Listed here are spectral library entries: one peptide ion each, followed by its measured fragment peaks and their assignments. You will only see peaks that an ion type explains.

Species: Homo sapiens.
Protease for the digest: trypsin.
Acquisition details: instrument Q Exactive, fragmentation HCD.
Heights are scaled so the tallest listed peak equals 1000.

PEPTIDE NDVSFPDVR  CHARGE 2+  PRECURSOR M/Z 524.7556
87.056=168 <a1>
88.040=141 <immonium D>
112.087=54 <immonium R-NH3>
120.081=164 <immonium F>
158.092=84 <y1-NH3>
175.119=488 <y1>
187.108=83 <internal-VS>
202.082=229 <a2>
212.066=38 <b2-H2O>
213.051=39 <b2-NH3>
213.086=69 <internal-PD>
230.077=530 <b2>
243.637=28 <y4²⁺>
257.161=48 <y2-NH3>
274.187=1000 <y2>
311.138=50 <b3-H2O>
312.118=46 <b3-NH3>
312.154=41 <internal-PDV>
329.145=126 <b3>
469.240=107 <y4-NH3>
486.266=148 <y4>
633.338=69 <y5>
720.369=277 <y6>
819.437=91 <y7>
Match probability: 0.99

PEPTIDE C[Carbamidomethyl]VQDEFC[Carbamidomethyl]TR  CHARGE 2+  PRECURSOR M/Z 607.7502
84.045=422 <immonium E-H2O>
101.071=613 <immonium Q>
102.055=152 <immonium E>
112.087=123 <immonium R-NH3>
120.081=327 <immonium F>
133.043=376 <a1>
158.092=158 <y1-NH3>
175.119=796 <y1>
232.112=169 <a2>
260.106=319 <b2>
276.166=270 <y2>
343.162=122 <internal-VQD>
419.174=120 <y3-NH3>
436.196=439 <y3>
469.195=276 <y7-H2O²⁺>
583.265=733 <y4>
694.301=137 <y5-H2O>
712.311=685 <y5>
827.338=1000 <y6>
938.370=407 <y7-NH3>
955.393=352 <y7>
Match probability: 0.99

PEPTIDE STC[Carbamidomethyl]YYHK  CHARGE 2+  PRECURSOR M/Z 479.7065
74.061=186 <immonium T>
84.081=596 <immonium K-NH3>
110.072=1000 <immonium H>
129.102=390 <y1-H2O>
130.086=225 <y1-NH3>
133.043=547 <immonium C(cam)>
136.075=293 <immonium Y>
147.112=403 <y1>
161.092=688 <a2>
171.076=93 <b2-H2O>
189.087=326 <b2>
266.161=421 <y2-H2O>
284.172=443 <y2>
331.105=51 <b3-H2O>
349.119=54 <b3>
385.670=55 <y5²⁺>
436.191=55 <y6²⁺>
447.235=216 <y3>
464.194=79 <internal-YYH>
610.300=87 <y4>
770.330=94 <y5>
Match probability: 0.99